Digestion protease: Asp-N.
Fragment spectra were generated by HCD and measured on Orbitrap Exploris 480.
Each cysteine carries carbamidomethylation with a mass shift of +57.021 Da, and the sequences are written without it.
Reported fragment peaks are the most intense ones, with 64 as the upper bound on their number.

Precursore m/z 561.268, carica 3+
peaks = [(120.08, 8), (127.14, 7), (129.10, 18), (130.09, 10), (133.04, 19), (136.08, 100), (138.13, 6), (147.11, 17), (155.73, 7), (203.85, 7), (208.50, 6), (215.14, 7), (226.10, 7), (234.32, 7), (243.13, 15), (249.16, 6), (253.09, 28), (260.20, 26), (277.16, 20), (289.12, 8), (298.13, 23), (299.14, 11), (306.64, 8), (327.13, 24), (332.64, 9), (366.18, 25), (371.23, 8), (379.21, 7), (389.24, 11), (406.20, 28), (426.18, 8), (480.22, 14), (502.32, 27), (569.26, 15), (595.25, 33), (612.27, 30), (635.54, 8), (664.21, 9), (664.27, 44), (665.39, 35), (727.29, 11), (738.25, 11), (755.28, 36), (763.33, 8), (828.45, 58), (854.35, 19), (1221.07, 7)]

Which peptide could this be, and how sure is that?
DHLNDCVYYLEIK
Probability correct: 0.99

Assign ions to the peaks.
- 147.11: y1+
- 260.20: y2+
- 389.24: y3+
- 502.32: y4+
- 665.39: y5+
- 828.45: y6+
- 253.09: b2+
- 366.18: b3+
- 480.22: b4+
- 595.25: b5+
- 298.13: b5++
- 755.28: b6+
- 854.35: b7+
- 129.10: y1-H2O+
- 130.09: y1-NH3+
- 371.23: y3-H2O+
- 289.12: b5-H2O++
- 738.25: b6-NH3+
- 727.29: a6+
- 215.14: internal LE-CO
- 243.13: internal LE
- 249.16: internal YL-CO
- 277.16: internal YL
- 299.14: internal YY-CO
- 327.13: internal YY
- 406.20: internal YLE
- 569.26: internal YYLE
- 133.04: imm. C(cam)
- 136.08: imm. Y

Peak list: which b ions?
b2, b3, b4, b5, b6 and b7.

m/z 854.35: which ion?
The peak at m/z 854.35 is the ion b7+, which here means the first 7 residues (DHLNDCV), charge 1+.